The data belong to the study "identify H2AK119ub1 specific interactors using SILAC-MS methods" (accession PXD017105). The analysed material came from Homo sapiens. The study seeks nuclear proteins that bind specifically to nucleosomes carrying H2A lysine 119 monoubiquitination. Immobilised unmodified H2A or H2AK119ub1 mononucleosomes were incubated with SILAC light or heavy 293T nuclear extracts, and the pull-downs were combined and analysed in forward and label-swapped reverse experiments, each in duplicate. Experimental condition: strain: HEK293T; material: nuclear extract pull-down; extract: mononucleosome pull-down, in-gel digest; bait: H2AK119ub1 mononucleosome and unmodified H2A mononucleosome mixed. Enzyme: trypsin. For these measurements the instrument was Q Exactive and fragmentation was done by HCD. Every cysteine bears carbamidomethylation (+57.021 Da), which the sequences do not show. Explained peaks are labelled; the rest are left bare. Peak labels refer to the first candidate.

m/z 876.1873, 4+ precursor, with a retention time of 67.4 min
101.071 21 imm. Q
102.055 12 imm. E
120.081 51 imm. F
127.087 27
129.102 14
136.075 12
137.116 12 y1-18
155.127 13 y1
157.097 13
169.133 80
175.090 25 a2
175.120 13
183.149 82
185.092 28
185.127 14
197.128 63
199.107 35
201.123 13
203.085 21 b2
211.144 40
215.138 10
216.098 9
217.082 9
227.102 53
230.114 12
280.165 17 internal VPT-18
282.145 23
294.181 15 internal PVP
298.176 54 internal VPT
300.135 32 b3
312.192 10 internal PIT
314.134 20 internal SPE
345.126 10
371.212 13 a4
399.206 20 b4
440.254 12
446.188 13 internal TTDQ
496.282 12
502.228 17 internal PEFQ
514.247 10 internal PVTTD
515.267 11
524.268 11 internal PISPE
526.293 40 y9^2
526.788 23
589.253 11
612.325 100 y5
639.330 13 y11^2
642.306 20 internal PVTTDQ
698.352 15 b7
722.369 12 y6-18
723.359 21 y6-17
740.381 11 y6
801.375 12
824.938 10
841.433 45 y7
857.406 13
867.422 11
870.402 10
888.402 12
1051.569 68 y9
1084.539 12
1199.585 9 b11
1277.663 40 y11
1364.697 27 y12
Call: AMPVPTTPEFQSPVTTDQPISPEPITQPSCIK(+8)
Estimated probability: 90%
Alternative assignments: -
Mods: a heavy SILAC label on K32 | Chemical formula: C148[13C]6H245N35[15N]2O51S2 | Mass error: -2.8 ppm | Measured neutral mass: 3500.720 Da | Order not shown by the fragments: A1-M2, P5-T7, P8-Q11, S12-I20, P22-E23, P24-I25, P28-I31